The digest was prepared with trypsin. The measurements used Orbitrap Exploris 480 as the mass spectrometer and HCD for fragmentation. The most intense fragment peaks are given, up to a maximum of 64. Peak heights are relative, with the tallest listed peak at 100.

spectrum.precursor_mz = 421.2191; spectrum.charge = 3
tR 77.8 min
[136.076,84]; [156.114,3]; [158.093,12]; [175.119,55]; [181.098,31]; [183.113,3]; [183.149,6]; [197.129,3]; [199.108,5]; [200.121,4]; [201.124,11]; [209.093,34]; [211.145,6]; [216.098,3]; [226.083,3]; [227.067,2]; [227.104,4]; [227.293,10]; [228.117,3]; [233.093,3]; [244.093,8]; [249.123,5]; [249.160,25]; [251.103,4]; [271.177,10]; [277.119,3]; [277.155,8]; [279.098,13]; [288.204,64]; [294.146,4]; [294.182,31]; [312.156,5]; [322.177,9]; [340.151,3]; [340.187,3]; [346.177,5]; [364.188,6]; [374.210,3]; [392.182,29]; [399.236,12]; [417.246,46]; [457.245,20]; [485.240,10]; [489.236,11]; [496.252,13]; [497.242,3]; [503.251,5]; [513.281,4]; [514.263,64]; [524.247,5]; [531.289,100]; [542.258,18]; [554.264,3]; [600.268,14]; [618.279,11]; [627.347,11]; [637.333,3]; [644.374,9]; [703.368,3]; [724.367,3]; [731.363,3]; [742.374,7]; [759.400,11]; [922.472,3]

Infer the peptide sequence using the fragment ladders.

Precursor m/z = 421.2191, charge = 3+, neutral mass = 1260.635 Da.

From the C-terminus, the y series, with water plus one proton (19.018) as its origin:
y1 175.119: +156.101 = R
y2 288.204: +113.085 = L/I
y3 417.246: +129.042 = E
y4 531.289: +114.043 = N
y5 644.374: +113.085 = L/I
y6 759.400: +115.026 = D
y7 922.472: +163.072 = Y
From the final y ion to the whole peptide (MH+): 339.17 = a gap, left open

b ladder, read from the N-terminal end, beginning with a proton (1.007):
b2 227.104: +226.097 = a mass that would fit E + P
b3 340.187: +113.083 = L/I
b4 503.251: +163.064 = Y
b5 618.279: +115.028 = D
b6 731.363: +113.084 = L/I

So far the sequence reads <226.097>LYDLNELR, with masses in place of the unread parts. Mass does not tell L from I, so L stands for either.

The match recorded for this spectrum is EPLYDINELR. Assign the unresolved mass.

Gap 226.097 -> EP (226.095)
Whole peptide: calculated 1260.635 Da, measured 1260.635.

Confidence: 99%
Peaks accounted for: imm. Y at 136.076 | y1-NH3+ at 158.093 | y1+ at 175.119 | internal-PL-CO at 183.149 | a2+ at 199.108 | y3-H2O++ at 200.121 | b2-H2O+ at 209.093 | internal-PL at 211.145 | internal-NE-CO at 216.098 | internal-NE-H2O at 226.083 | b2+ at 227.104 | internal-NE at 244.093 | internal-LY-CO at 249.160 | internal-YD-CO at 251.103 | y2-NH3+ at 271.177 | internal-LY at 277.155 | internal-YD at 279.098 | y2+ at 288.204 | b3-H2O+ at 322.177 | b3+ at 340.187 | internal-PLY at 374.210 | internal-LYD at 392.182 | y3-H2O+ at 399.236 | y3+ at 417.246 | b4-H2O+ at 485.240 | internal-PLYD at 489.236 | b4+ at 503.251 | y4-H2O+ at 513.281 | y4-NH3+ at 514.263 | y4+ at 531.289 | b5-H2O+ at 600.268 | b5+ at 618.279 | y5-NH3+ at 627.347 | y5+ at 644.374 | a6+ at 703.368 | b6+ at 731.363 | y6-NH3+ at 742.374 | y6+ at 759.400 | y7+ at 922.472